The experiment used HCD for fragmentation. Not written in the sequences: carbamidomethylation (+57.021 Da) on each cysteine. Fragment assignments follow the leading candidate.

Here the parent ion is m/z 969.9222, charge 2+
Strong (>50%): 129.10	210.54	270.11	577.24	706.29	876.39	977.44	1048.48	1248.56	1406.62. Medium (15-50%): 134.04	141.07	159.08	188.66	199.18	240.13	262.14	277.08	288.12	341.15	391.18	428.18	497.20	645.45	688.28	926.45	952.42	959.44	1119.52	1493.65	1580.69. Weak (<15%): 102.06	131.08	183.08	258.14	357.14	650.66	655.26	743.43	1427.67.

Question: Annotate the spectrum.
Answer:
134.04  y1
262.14  y2
391.18  y3
577.24  y5
706.29  y6
876.39  y8
977.44  y9
1048.48  y10
1119.52  y11
1248.56  y12
1406.62  y14
1493.65  y15
1580.69  y16
159.08  b2
288.12  b3
688.28  y6-H2O
959.44  y9-H2O
141.07  b2-H2O
270.11  b3-H2O
341.15  b4-H2O
428.18  b5-H2O
131.08  a2
240.13  int EK-H2O
258.14  int EK
102.06  Imm-E

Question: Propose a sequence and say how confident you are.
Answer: GTEASSGTEAATGLEGEEKD (almost certain, 99%)

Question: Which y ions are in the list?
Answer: y1, y2, y3, y5, y6, y8, y9, y10, y11, y12, y14, y15 and y16.

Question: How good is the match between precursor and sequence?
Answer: m/z (calc) = 969.9242; error = -2.0 ppm.